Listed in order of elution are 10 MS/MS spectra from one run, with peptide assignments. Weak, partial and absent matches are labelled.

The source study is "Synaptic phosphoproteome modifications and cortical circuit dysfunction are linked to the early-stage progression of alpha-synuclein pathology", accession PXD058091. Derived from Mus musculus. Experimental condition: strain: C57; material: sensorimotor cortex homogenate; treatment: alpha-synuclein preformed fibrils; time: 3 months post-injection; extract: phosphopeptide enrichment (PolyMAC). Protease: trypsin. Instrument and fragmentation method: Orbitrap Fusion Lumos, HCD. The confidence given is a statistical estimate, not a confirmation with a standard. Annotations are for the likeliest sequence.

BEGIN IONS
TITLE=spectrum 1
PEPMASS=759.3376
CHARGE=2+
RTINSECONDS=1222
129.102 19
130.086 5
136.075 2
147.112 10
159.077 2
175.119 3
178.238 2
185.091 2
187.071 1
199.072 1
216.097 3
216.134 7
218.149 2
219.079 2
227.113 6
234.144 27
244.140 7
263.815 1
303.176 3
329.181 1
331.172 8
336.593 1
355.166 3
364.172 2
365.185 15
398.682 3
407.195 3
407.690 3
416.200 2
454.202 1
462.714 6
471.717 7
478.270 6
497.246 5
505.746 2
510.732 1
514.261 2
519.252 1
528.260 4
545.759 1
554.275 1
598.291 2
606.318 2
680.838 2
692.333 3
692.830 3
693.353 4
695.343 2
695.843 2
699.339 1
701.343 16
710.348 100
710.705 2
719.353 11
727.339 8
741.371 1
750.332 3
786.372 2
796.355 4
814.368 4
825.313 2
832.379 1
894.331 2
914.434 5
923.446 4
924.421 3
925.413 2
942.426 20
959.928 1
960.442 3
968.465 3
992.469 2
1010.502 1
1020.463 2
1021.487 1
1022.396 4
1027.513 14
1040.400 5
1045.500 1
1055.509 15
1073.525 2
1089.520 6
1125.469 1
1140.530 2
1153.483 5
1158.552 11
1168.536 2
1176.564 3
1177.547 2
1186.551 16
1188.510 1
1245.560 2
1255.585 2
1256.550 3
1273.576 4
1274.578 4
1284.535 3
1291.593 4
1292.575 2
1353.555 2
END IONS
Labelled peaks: p-H3PO4(2+) (710.35), y2 (234.14), b9-H3PO4 (942.43), y1-H2O (129.10), b11-H3PO4 (1186.55), y3 (365.19), b10-H3PO4 (1055.51), y1 (147.11), b3 (331.17), b7-H3PO4 (727.34), b9-H3PO4(2+) (471.72), y2-H2O (216.13), b2 (244.14), y10-H3PO4 (1089.52), y4 (478.27), b2-NH3 (227.11), b10 (1153.48), b9 (1040.40), y1-NH3 (130.09), b5-H3PO4 (497.25), b12-H3PO4 isotope (1274.58), y6 (693.35), b8-H3PO4 (814.37), b9-H2O (1022.40), b12-H3PO4 (1273.58), b10-H3PO4(2+) (528.26), y8 (923.45), b8-H3PO4(2+) (407.69), b11 (1284.54), p-H2O(2+) (750.33), int(SQ) (216.10), a3 (303.18), y11-H3PO4 (1176.56), b8-H2O (894.33), b7 (825.31), b7-H3PO4(2+) (364.17), int(SP) (185.09), b6-H3PO4 (598.29), int(MS) (219.08), y9-H3PO4 (992.47), y5 (606.32), b12-H2O (1353.56), int(SQL) (329.18)
Best candidate: SRSPS(ph)TESQLMSK
Probability correct: 95%
Could also be: none
Source protein: Beta-adducin (Add2, Q9QYB8); Species: Mus musculus

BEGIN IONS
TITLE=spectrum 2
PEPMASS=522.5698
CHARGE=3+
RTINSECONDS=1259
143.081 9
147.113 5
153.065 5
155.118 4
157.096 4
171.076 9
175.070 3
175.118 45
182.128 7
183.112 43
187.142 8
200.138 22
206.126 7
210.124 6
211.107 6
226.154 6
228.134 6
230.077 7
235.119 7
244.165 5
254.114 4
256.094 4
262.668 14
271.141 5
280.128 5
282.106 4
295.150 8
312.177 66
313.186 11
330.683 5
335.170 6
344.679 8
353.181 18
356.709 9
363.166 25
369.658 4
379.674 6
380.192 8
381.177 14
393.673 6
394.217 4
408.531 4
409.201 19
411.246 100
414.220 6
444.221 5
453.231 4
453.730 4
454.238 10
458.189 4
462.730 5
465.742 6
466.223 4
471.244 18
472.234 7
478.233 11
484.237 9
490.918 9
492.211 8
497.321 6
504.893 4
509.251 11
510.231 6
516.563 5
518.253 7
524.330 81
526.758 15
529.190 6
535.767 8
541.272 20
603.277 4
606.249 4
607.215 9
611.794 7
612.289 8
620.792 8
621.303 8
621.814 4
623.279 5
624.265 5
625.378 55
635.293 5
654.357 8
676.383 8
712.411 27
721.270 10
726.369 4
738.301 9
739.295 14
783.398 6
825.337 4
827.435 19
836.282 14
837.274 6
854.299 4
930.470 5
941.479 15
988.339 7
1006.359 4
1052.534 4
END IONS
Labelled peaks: y3 (411.25), y4 (524.33), y2 (312.18), y5 (625.38), y1 (175.12), y6 (712.41), a2 (200.14), y7 (827.44), y8(2+) (471.24), y8 (941.48), y9-H2O(2+) (526.76), y4(2+) (262.67), b7-H2O (836.28), y6(2+) (356.71), b5-H2O (607.22), y2-NH3 (295.15), y9(2+) (535.77), y3(2+) (206.13), int(ND) (230.08), b2-H2O (210.12), b2 (228.13), b2-NH3 (211.11), y7(2+) (414.22), y8-NH3(2+) (462.73), p-H2O(3+) (516.56), y3-NH3 (394.22), b7 (854.30)
Best candidate: QVS(ph)TENDSTLVHR
Probability correct: 75%
Could also be: QVST(ph)ENDSTLVHR - 20%
Source protein: E3 ubiquitin-protein ligase MYCBP2 (Mycbp2, Q7TPH6); Species: Mus musculus

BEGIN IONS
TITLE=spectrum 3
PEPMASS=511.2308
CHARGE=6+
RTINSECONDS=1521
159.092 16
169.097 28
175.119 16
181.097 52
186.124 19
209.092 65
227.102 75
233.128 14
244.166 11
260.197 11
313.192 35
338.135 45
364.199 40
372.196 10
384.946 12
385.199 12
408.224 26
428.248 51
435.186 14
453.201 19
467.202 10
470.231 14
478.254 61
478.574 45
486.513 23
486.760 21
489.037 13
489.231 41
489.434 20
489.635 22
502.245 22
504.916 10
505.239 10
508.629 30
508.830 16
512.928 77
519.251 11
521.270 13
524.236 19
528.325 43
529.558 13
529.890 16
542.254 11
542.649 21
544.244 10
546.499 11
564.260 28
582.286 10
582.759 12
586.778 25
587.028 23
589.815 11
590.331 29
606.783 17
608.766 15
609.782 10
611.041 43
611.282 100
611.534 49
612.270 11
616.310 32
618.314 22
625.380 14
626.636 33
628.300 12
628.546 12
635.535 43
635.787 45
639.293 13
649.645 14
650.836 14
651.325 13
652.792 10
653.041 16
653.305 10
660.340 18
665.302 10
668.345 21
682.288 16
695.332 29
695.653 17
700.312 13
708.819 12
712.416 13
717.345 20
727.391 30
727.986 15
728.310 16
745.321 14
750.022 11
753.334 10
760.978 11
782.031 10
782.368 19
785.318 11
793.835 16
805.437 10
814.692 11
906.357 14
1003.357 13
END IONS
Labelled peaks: y13(3+) (512.93), b2 (227.10), b2-H2O (209.09), y7(2+) (428.25), b3-H2O (338.14), y6(2+) (364.20), y16(3+) (626.64), y6 (727.39), y5 (590.33), b4 (453.20), b5 (524.24), y18(3+) (727.99), b4-H2O (435.19), y10(2+) (589.82), y20(3+) (814.69), y2 (260.20), b10-H3PO4(2+) (544.24)
Best candidate: EPEPAPPYHS(ph)PEDSRDHADKHGC(cam)IIK
Probability correct: 80%
Could also be: EPEPAPPYHSPEDS(ph)RDHADKHGC(cam)IIK - 10%
Source protein: Potassium voltage-gated channel subfamily KQT member 2 (Kcnq2, Q9Z351); Species: Mus musculus

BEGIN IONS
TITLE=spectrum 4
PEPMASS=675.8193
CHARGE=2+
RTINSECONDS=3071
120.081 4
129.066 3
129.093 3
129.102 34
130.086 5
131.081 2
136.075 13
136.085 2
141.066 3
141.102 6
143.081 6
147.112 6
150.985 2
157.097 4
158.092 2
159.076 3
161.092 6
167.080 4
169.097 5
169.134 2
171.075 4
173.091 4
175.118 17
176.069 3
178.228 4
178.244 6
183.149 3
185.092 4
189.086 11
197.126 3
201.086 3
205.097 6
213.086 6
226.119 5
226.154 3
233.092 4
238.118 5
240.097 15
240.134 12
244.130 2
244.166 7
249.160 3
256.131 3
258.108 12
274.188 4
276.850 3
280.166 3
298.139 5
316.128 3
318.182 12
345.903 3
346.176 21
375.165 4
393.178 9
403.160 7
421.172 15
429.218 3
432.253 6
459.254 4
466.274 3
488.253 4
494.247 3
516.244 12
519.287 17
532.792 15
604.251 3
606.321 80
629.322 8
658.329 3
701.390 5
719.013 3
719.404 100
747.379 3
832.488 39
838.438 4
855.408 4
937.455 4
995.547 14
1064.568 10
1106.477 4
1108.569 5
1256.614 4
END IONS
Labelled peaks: y7 (719.40), y6 (606.32), y8 (832.49), y1 (175.12), y5 (519.29), b4-H3PO4 (421.17), y10-H3PO4(2+) (532.79), y9 (995.55), Y immonium (136.08), b3-H3PO4 (258.11), b2 (189.09), y10-H3PO4 (1064.57), y4 (432.25), a2 (161.09), y7-H2O (701.39), y2 (274.19), b2-H2O (171.08), int(SA-H2O) (141.07), int(SA) (159.08), y1-NH3 (158.09), int(SA-CO) (131.08)
Best candidate: STS(ph)YLLSSSAVR
Probability correct: 98%
Could also be: none
Source protein: Neuromedin-B receptor (Nmbr, O54799); Species: Mus musculus

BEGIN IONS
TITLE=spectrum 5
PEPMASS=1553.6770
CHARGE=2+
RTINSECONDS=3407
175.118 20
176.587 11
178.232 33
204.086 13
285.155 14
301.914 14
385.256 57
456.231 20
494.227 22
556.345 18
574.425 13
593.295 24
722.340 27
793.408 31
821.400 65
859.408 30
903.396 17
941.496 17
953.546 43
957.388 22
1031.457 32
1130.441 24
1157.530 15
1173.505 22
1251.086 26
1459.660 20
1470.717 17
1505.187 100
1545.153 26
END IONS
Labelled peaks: b7 (821.40), y3 (385.26), y10-H3PO4 (1031.46), a7 (793.41), y8-H3PO4 (859.41), b6 (722.34), p-NH3(2+) (1545.15), b5 (593.30), b4 (494.23), y8 (957.39), y1 (175.12), b14 (1470.72)
Best candidate: KYSDVEVPASVTGHSFASDGDSGTC(cam)S(ph)PLR
Probability correct: 75%
Could also be: KYSDVEVPASVTGHSFASDGDS(ph)GTC(cam)SPLR - 5%; KYSDVEVPASVTGHSFASDGDSGT(ph)C(cam)SPLR - 5%
Source protein: Alpha-adducin (Add1, Q9QYC0); Species: Mus musculus

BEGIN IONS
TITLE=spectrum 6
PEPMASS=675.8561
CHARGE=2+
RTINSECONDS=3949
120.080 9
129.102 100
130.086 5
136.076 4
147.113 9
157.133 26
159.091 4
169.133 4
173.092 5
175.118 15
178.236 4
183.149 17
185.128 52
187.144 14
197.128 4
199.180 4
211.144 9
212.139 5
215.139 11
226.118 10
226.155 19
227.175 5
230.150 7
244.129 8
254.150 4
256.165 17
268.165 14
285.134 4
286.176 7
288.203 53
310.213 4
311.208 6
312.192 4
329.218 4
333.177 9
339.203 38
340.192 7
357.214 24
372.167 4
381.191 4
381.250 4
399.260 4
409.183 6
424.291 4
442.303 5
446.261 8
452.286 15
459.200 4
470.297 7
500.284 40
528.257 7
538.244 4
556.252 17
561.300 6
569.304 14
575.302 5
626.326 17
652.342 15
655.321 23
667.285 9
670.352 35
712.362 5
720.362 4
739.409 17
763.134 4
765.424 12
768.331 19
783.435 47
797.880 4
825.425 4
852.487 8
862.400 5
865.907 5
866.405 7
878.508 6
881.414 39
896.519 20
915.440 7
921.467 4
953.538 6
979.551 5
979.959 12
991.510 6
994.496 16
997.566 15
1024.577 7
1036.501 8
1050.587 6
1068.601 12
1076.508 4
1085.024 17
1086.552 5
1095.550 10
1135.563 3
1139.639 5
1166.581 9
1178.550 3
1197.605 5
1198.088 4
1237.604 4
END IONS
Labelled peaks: y2 (288.20), b2 (185.13), y7-H3PO4 (783.44), y4 (500.28), y7 (881.41), b4-H2O (339.20), y6-H3PO4 (670.35), a2 (157.13), b4 (357.21), y8-H3PO4 (896.52), y6 (768.33), b3 (256.17), y8 (994.50), b5-H2O (452.29), y1 (175.12), y9-H3PO4 (997.57), int(TI-CO) (187.14), int(ATI-H2O) (268.17), y5-H3PO4 (569.30), y10-H3PO4 (1068.60), int(TI) (215.14), y9 (1095.55), int(AAT-H2O) (226.12), y10 (1166.58), y5 (667.29), int(AAT) (244.13), b5 (470.30), int(ATI) (286.18), int(IL) (227.18), int(AT) (173.09), y11-H3PO4 (1139.64), a5 (442.30), a4 (329.22), int(TI-H2O) (197.13), int(ATIL) (399.26), int(IL-CO) (199.18)
Best candidate: IAATILTS(ph)PDLR
Probability correct: 99%
Could also be: none
Source protein: Aspartate aminotransferase, mitochondrial (Got2, P05202); Species: Mus musculus

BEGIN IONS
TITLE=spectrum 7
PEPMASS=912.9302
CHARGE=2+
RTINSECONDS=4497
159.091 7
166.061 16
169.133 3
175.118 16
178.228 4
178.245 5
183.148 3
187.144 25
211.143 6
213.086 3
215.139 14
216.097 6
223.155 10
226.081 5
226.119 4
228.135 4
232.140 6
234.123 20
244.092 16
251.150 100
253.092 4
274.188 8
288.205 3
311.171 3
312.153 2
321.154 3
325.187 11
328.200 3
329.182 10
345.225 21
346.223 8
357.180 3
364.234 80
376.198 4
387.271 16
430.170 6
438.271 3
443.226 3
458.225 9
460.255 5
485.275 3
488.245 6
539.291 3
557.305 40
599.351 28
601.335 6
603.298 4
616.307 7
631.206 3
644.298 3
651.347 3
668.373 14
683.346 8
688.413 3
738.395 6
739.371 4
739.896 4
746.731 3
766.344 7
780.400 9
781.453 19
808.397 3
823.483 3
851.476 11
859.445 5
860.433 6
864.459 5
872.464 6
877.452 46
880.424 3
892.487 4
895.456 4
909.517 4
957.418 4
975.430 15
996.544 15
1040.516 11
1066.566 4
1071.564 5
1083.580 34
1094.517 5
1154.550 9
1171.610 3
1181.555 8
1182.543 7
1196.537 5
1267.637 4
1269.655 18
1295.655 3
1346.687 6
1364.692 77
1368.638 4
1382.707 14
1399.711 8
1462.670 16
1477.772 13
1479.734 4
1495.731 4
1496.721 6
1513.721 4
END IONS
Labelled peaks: y10-H3PO4 (1083.58), y5 (599.35), a2 (187.14), y7-H3PO4 (781.45), y11-H3PO4 (1269.66), y1 (175.12), y3 (387.27), y9-H3PO4 (996.54), b2 (215.14), y6-H3PO4 (668.37), b3 (329.18), b4 (458.23), y10 (1181.56), y2 (274.19), a5 (616.31), y6 (766.34), W immonium (159.09), int(NEW) (430.17), y9 (1094.52), y8-H3PO4 (909.52), y4-NH3 (485.28), b3-H2O (311.17), b5 (644.30), b3-NH3 (312.15)
Best candidate: TLNEWSSQIS(ph)PDLVR
Probability correct: 99%
Could also be: none
Source protein: Glutamate--cysteine ligase regulatory subunit (Gclm, O09172); Species: Mus musculus

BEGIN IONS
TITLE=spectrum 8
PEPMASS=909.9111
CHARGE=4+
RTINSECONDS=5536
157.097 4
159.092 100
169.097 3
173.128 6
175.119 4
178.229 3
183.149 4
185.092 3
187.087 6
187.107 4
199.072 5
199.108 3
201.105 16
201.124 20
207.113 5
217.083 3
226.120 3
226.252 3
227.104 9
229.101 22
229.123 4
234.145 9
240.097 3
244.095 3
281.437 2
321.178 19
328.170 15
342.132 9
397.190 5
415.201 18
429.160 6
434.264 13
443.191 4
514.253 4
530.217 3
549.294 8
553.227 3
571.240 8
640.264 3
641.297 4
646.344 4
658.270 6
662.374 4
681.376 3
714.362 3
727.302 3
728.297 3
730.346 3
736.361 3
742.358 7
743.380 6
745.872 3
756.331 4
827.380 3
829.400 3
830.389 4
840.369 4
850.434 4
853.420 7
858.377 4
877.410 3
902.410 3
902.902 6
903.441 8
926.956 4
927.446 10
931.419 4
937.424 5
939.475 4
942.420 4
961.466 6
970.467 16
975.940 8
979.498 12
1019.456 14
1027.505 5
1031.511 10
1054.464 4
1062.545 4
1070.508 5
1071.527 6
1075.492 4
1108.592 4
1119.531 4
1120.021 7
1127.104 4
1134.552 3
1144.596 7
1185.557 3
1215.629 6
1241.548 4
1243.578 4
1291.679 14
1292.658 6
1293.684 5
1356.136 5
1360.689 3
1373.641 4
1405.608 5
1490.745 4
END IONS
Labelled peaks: W immonium (159.09), int(PM) (229.10), a2 (201.12), y3 (321.18), b3 (415.20), int(PM-CO) (201.11), y18-H3PO4(2+) (970.47), int(PMV) (328.17), y18(2+) (1019.46), y12 (1291.68), y4 (434.26), y9 (979.50), y2 (234.15), int(PED) (342.13), int(PE) (227.10), y17(2+) (975.94), y5 (549.29), int(PEDTQ) (571.24), y16-H3PO4(2+) (853.42), b6 (742.36), int(PEDTQS) (658.27), b3-H2O (397.19), y20-H3PO4(2+) (1070.51), int(DT-H2O) (199.07), int(PMVSPE) (641.30), y6 (662.37), int(SP-CO) (157.10), y20(2+) (1119.53), int(VS) (187.11), y17-H3PO4(2+) (926.96), int(WPMV) (514.25), b2 (229.12), y12(2+) (646.34), y13-H3PO4 (1360.69), b7 (829.40), y21-H3PO4(2+) (1134.55), y16(2+) (902.41), int(DT) (217.08), int(PE-CO) (199.11), int(SP) (185.09), int(VS-H2O) (169.10)
Best candidate: DLWPMVSPEDTQSLSFSEES(ph)PSKETSLDISSK
Probability correct: 70%
Could also be: DLWPMVSPEDTQSLSFS(ph)EESPSKETSLDISSK - 30%
Source protein: Microtubule-associated protein 1A (Map1a, Q9QYR6); Species: Mus musculus

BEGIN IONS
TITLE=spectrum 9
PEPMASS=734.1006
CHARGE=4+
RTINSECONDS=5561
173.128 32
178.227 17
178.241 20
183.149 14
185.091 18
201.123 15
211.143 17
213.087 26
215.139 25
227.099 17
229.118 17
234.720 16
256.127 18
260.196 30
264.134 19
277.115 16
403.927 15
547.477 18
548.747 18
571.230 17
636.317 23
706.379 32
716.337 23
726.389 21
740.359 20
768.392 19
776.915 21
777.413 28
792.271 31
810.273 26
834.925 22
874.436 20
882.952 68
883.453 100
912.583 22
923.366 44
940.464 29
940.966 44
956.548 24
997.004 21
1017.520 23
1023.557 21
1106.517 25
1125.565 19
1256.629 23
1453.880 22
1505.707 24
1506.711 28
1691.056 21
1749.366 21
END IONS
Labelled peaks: y15(2+) isotope (883.45), y15(2+) (882.95), y16(2+) isotope (940.97), b9-H2O (923.37), y2 (260.20), y16(2+) (940.46), y13(2+) isotope (777.41), b8-H2O (810.27), y12(2+) (726.39), y17(2+) (997.00), y13(2+) (776.92), y15-NH3(2+) (874.44), y13-NH3(2+) (768.39)
Best candidate: RGS(ph)GDTSSLIDPDTSLSELRDIYDLK
Probability correct: 25%
Could also be: RGSGDT(ph)SSLIDPDTSLSELRDIYDLK - 15%; RGSGDTS(ph)SLIDPDTSLSELRDIYDLK - 10%; RGSGDTSS(ph)LIDPDTSLSELRDIYDLK - 5%

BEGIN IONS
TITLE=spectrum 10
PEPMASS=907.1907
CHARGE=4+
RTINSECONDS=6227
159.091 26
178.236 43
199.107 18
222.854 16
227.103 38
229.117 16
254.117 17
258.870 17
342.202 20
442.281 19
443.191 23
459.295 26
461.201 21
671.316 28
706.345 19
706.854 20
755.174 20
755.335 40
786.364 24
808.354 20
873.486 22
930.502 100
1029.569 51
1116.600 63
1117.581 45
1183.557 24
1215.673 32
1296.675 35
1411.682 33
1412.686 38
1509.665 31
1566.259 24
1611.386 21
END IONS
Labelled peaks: y8 (930.50), y10 (1116.60), y9 (1029.57), b14(2+) (755.34), b14-H3PO4 isotope (1412.69), int(PE) (227.10), b13-H3PO4 (1296.68), b14-H3PO4 (1411.68), y11 (1215.67), b14 (1509.67), y4 (459.30), W immonium (159.09), b12-H3PO4 (1183.56), y7 (873.49), int(SPEF) (461.20), int(LLD) (342.20), b14-H3PO4(2+) (706.35), int(PE-CO) (199.11), int(LD) (229.12)
Best candidate: T(ph)GSESSRPNTALLDPSSPEFSAVVSVGDWLQAIK
Probability correct: 25%
Could also be: TGSES(ph)SRPNTALLDPSSPEFSAVVSVGDWLQAIK - 20%; TGS(ph)ESSRPNTALLDPSSPEFSAVVSVGDWLQAIK - 20%; TGSESS(ph)RPNTALLDPSSPEFSAVVSVGDWLQAIK - 15%